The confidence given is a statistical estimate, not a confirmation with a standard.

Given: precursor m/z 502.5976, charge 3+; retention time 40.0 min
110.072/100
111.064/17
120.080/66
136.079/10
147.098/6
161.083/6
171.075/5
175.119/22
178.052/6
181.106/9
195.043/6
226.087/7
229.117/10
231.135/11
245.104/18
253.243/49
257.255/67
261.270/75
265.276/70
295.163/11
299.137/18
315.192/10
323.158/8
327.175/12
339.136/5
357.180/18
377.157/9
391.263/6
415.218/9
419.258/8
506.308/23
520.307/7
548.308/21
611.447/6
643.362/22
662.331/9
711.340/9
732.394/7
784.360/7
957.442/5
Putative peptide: (tmtpro)-NENNSHAFIR (99%)
Chemical formula: C58[13C]7H101N19[15N]2O20 | Mass error: +0.2 ppm | Measured neutral mass: 1504.771 Da | Order not fixed by the main ion series: N4-S5, A7-I9
Explained peaks:
110.072/100 = Imm-H
111.064/17 = unknown
120.080/66 = Imm-F
136.079/10 = unknown
147.098/6 = unknown
161.083/6 = unknown
171.075/5 = unknown
175.119/22 = y1+
178.052/6 = unknown
181.106/9 = unknown
195.043/6 = unknown
226.087/7 = unknown
229.117/10 = unknown
231.135/11 = unknown
245.104/18 = unknown
253.243/49 = unknown
257.255/67 = unknown
261.270/75 = unknown
265.276/70 = unknown
295.163/11 = unknown
299.137/18 = unknown
315.192/10 = unknown
323.158/8 = unknown
327.175/12 = unknown
339.136/5 = unknown
357.180/18 = unknown
377.157/9 = unknown
391.263/6 = a1+
415.218/9 = unknown
419.258/8 = b1+
506.308/23 = y4+
520.307/7 = a2+
548.308/21 = b2+
611.447/6 = unknown
643.362/22 = y5+
662.331/9 = b3+
711.340/9 = unknown
732.394/7 = unknown
784.360/7 = unknown
957.442/5 = unknown

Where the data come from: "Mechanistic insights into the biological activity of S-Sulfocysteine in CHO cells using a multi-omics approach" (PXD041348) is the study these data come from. Species: Cricetulus griseus. Sample details: run type: fraction series; strain: CHO-K1 GS; material: cells; extract: tryptic peptides, high pH reversed-phase fraction; fraction: fraction 2. Enzyme: trypsin. MS instrument: timsTOF Pro.